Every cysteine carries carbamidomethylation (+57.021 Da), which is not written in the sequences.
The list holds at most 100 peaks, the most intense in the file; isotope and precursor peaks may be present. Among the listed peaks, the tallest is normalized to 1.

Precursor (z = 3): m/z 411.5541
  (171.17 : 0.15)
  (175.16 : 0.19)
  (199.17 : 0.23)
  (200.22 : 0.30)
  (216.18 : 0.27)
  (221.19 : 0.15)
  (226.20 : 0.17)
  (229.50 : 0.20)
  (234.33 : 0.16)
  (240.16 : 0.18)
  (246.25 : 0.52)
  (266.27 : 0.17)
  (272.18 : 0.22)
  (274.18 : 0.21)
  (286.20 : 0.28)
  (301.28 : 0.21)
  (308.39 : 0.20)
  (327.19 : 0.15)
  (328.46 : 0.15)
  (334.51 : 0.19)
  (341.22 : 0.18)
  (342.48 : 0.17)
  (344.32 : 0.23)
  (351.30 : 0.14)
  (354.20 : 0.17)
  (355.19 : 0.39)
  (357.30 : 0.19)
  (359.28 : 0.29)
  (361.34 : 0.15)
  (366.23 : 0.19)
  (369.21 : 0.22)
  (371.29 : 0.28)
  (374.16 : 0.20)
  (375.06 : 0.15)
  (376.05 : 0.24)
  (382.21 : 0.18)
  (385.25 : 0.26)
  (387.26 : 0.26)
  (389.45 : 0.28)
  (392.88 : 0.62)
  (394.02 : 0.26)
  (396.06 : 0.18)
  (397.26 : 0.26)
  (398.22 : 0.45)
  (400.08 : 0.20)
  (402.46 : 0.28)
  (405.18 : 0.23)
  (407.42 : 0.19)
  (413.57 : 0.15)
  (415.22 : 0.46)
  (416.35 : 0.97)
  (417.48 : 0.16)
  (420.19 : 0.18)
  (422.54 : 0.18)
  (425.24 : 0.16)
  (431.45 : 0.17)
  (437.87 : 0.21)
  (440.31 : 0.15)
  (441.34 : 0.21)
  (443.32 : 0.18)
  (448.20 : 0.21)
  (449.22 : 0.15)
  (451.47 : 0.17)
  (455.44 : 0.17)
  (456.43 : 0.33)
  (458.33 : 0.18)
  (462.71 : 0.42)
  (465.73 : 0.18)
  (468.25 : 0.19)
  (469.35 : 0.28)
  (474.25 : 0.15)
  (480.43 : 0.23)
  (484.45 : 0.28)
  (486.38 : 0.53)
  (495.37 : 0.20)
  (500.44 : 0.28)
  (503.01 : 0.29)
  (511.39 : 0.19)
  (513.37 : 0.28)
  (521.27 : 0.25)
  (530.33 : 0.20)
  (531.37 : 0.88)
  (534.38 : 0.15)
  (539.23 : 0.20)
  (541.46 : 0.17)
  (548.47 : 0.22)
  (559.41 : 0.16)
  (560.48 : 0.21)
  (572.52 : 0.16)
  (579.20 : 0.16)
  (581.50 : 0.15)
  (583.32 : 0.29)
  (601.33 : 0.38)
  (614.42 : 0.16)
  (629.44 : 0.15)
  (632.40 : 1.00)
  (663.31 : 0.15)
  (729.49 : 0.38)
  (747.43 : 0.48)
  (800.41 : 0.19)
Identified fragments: 200.22: b2, 246.25: y2, 301.28: b3 or b6^2+, 359.28: y3, 397.26: b4-H2O, 398.22: b4-NH3 or y4-H2O, 415.22: b4, 416.35: y4, 417.48: y4 iso1, 437.87: b9^2+, 468.25: b5-H2O, 486.38: b5, 513.37: y5-H2O, 531.37: y5, 581.50: y11^2+, 601.33: b6, 632.40: y6, 747.43: y7
Match: AKTNADTDGLVK
Match confidence: confident
Other contenders: none in contention
PTMs: none | Chemical formula: C51H89N15O20 | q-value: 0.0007 | Source protein: Dihydrolipoyl dehydrogenase (DLD, A0A6J0SFW3) | Protein's organism: Pogona vitticeps | Stretches of unproven order: T3-N4, V11-K12

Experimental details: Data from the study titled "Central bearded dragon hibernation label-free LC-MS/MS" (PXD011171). The sample material stems from Pogona vitticeps. The study profiles transcriptome and proteome changes across the hibernation season in a reptile, the central bearded dragon. Brain, heart and skeletal muscle were taken from three male animals per time point; proteomics compared late hibernation with 2 months post-arousal using label-free quantification. The protease used was trypsin. Acquired on Orbitrap Fusion Lumos. Low-resolution MS/MS; allow 0.5 m/z on fragment masses.